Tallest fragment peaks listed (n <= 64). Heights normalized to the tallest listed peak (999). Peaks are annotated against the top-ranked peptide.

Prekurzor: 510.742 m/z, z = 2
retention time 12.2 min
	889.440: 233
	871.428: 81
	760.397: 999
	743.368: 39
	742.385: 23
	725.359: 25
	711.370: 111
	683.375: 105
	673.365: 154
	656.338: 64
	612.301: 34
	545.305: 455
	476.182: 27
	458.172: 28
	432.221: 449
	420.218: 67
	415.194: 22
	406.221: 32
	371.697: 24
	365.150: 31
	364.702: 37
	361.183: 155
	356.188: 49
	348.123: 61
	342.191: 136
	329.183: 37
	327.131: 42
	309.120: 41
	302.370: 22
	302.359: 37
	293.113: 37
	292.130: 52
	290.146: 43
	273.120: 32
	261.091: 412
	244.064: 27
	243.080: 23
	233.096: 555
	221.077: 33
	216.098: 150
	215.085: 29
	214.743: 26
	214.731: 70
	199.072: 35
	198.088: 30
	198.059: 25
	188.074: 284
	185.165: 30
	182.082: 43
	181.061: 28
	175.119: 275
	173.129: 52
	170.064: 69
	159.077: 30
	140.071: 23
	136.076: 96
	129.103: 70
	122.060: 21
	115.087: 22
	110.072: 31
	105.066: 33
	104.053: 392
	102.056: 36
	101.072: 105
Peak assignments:
- 760.40: y7
- 233.10: a2
- 545.31: y5
- 432.22: y4
- 261.09: b2
- 104.05: immonium M
- 175.12: y1
- 889.44: y8
- 361.18: y3
- 673.37: y6
- 216.10: SQ internal
- 101.07: immonium Q
- 871.43: y8-H2O
- 656.34: y6-NH3
- 348.12: b3
- 290.15: y2
- 743.37: y7-NH3
- 329.18: SQL internal
- 102.06: immonium E
- 273.12: y2-NH3
- 198.09: SQ-H2O internal
- 458.17: b4-H2O
- 476.18: b4
- 371.70: y7-H2O++
- 742.39: y7-H2O
- 243.08: b2-H2O
- 415.19: y4-NH3
ID: MESQLAADR
Confidence in the match: 99%
Other candidates: n/a
Mods: none
Theoretical neutral mass: 1019.4706 Da
Backbone bonds with an ion: 8 of 8
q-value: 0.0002
Source protein: NADH-quinone oxidoreductase subunit I (nuoI, Q5ZRU6)
Species: Legionella pneumophila
Measured neutral mass: 1019.469 Da
Residues the ladder does not order: none

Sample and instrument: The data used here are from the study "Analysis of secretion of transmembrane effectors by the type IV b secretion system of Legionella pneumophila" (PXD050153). The sample originates from Legionella pneumophila. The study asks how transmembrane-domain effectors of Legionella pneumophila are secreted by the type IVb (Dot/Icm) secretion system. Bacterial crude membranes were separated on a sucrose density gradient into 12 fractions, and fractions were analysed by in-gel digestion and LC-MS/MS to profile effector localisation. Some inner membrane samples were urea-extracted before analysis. The protease here was trypsin. The peptide ions were fragmented by HCD; the mass spectrometer was Q Exactive.